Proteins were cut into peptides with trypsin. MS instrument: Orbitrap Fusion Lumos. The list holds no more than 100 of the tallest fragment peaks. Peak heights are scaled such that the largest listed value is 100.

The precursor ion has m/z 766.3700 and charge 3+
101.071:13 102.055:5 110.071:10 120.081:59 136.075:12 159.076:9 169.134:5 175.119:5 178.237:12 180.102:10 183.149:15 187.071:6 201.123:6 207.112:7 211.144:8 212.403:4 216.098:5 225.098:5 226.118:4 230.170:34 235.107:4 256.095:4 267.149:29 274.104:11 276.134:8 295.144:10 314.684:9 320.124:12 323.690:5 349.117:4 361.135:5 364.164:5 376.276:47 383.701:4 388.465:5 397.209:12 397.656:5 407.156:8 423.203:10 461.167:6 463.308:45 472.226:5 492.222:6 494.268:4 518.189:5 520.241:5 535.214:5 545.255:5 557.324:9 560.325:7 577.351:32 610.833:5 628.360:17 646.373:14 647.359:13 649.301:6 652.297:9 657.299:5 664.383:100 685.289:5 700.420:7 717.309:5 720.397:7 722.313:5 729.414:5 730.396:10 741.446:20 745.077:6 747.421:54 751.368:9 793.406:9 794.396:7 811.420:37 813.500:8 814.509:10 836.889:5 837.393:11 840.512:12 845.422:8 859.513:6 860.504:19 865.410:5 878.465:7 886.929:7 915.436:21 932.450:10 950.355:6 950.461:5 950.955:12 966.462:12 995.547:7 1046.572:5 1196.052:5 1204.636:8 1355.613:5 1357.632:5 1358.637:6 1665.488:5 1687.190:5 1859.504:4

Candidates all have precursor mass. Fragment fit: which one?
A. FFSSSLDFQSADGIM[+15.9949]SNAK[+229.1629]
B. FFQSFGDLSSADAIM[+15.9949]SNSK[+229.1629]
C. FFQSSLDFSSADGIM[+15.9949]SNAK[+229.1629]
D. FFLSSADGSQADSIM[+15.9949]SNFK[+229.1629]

Candidate B. In terms of matched b and y ions, the counts are 2 for A, 9 for B, 3 for C and 2 for D.

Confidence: firm
Fragment matches: y1 = 376.276, y2 = 463.308, y3 = 577.351, y4 = 664.383, y5 = 811.420, y7 = 995.547, b2 = 295.144, b3 = 423.203, b5 = 657.299, y3-NH3 = 560.325, y4-H2O = 646.373, y4-NH3 = 647.359, y4-H2O^2 = 323.690, y5-CH4SO = 747.421, y5-H2O = 793.406, y5-NH3 = 794.396, y5-H2O^2 = 397.209, y6-CH4SO = 860.504, y8-CH4SO = 1046.572, y10-CH4SO = 1204.636, b4-H2O = 492.222, a2 = 267.149, internal-SA = 159.076, internal-AD = 187.071, internal-LS = 201.123, internal-SF-CO = 207.112, internal-QS = 216.098, internal-SF = 235.107, internal-SAD-H2O = 256.095, internal-SAD = 274.104, internal-FQ = 276.134, internal-FGD = 320.124, internal-M[+15.9949]SN = 349.117, internal-SSAD = 361.135, internal-SFGD = 407.156, immonium Q = 101.071, immonium F = 120.081, tag ion = 230.170